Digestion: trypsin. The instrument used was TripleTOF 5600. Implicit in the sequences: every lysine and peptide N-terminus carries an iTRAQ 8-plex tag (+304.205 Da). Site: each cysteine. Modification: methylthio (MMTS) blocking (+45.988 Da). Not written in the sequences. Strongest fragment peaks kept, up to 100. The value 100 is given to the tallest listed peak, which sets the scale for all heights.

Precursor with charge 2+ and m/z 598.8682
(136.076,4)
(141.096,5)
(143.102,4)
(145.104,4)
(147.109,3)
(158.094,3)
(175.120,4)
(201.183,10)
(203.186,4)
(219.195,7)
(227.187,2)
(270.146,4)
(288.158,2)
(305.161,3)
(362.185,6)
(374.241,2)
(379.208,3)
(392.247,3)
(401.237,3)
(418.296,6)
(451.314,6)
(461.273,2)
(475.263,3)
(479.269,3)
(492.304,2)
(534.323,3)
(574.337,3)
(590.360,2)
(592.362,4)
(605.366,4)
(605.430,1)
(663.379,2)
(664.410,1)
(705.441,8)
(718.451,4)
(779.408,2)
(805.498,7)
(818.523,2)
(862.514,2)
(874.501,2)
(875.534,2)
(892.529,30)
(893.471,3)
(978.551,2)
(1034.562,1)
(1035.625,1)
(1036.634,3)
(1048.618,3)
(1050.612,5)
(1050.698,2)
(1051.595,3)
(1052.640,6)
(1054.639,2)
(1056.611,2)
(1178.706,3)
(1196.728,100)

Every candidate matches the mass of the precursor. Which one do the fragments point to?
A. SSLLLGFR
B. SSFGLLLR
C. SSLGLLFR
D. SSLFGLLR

Selected: A, SSLLLGFR.

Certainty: 0.99
Peak identities: 1196.728 -> prec, 705.441 -> b4, 805.498 -> y7, 362.185 -> y3-NH3, 592.362 -> b3, 175.120 -> y1, 718.451 -> y6, 605.366 -> y5, 479.269 -> b2, 305.161 -> y2-NH3, 379.208 -> y3, 392.247 -> b1, 475.263 -> y4-NH3, 158.094 -> y1-NH3, 574.337 -> b3-H2O, 875.534 -> b6, 461.273 -> b2-H2O, 818.523 -> b5, 590.360 -> prec-NH3++